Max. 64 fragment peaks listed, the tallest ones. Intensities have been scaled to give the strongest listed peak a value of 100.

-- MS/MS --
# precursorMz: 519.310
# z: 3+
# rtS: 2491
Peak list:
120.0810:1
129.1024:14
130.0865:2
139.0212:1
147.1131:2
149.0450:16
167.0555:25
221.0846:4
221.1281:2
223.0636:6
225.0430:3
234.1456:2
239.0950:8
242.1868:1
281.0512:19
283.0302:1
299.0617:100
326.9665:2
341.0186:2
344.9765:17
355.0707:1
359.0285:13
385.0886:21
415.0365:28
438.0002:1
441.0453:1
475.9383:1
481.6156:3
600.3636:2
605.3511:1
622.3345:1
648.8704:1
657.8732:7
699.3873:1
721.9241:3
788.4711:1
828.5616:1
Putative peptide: LKDENGALIRVISK (good)
Modified residues: none
Monoisotopic mass: 1554.9093 Da
Intensity explained: 12%
Neutral mass: 1554.908 Da
Labelled peaks:
- y(1)-H2O, 129.1024
- y(12)++, 657.8732
- y(13)++, 721.9241
- y(13)+++, 481.6156
- y(2), 234.1456
- y(1), 147.1131
- y(11)++, 600.3636
- y(1)-NH3, 130.0865
- b(2), 242.1868
- y(7), 828.5616
- b(11)++, 605.3511
- y(12)-H2O++, 648.8704

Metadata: This sample is of Mus musculus origin. The protein sample was treated with trypsin for digestion. Data were collected with HCD fragmentation on Q Exactive HF-X.